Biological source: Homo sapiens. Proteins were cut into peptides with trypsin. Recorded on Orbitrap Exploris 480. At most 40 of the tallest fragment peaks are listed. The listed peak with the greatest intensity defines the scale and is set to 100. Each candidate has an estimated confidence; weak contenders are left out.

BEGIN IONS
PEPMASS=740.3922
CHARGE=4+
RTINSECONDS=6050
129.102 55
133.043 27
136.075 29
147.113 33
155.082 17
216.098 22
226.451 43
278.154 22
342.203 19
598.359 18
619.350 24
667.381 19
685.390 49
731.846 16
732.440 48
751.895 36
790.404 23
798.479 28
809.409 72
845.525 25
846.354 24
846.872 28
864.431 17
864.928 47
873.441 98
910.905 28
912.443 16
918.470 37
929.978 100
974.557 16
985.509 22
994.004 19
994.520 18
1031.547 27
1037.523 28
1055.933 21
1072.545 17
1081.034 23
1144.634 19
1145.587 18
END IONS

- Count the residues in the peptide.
  A total of 26 residues.

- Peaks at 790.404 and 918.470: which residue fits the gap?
  The step is 128.066; glutamine (Q) has residue mass 128.059 and matches it.

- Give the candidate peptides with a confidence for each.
  LAKDVASLSSQLQDTQELLQEETRQK
P(correct): 99%

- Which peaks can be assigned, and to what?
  [(129.102, "y1-H2O"), (147.113, "y1"), (216.098, "int SQ"), (598.359, "b6"), (667.381, "b7-H2O"), (685.390, "b7"), (751.895, "y12^2"), (790.404, "y6"), (798.479, "b8"), (809.409, "y13^2"), (864.431, "y14-H2O^2"), (864.928, "y14-NH3^2"), (873.441, "y14^2"), (918.470, "y7"), (929.978, "y15^2"), (985.509, "y16-NH3^2"), (994.004, "y16^2"), (1031.547, "y8"), (1037.523, "y17^2"), (1081.034, "y18^2"), (1144.634, "y9")]

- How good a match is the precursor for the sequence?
  The error is +3.1 ppm, given a calculated m/z of 740.3899.

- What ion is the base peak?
  m/z 929.978 corresponds to y15^2, i.e. the last 15 residues (LQDTQELLQEETRQK), charge 2+.